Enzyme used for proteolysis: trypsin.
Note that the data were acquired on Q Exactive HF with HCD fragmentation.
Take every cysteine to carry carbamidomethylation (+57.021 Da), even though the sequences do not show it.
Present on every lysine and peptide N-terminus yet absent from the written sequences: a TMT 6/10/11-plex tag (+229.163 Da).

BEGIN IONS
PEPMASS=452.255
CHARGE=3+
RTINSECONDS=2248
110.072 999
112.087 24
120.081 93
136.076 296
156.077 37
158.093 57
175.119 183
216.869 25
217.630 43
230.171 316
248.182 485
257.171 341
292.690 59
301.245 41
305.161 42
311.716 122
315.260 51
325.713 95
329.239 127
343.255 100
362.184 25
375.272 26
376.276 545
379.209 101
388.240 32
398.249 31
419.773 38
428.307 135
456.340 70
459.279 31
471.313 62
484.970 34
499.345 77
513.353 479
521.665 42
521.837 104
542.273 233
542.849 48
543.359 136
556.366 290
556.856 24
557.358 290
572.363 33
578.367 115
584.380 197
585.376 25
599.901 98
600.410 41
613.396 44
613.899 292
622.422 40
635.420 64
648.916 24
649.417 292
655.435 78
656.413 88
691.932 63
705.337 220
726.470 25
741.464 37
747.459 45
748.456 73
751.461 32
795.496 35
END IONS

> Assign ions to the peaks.
y1 +R at 175.119; y3 +GF at 379.209; y4 +Y at 542.273; y5 +Y at 705.337; b1 +I at 343.255; b2 +L at 456.340; b4 2+ +GH at 325.713; y1-NH3 at 158.093; y2-NH3 at 305.161; y3-NH3 at 362.184; a1 at 315.260; Imm-H at 110.072; Imm-R-NH3 at 112.087; Imm-F at 120.081; Imm-Y at 136.076; cleaved tag at 230.171

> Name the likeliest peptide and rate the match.
ILGHYYGFR 0.99

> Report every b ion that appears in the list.
b1, b2 and b4.

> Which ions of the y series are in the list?
y1, y3, y4 and y5.

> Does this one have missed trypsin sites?
There are none.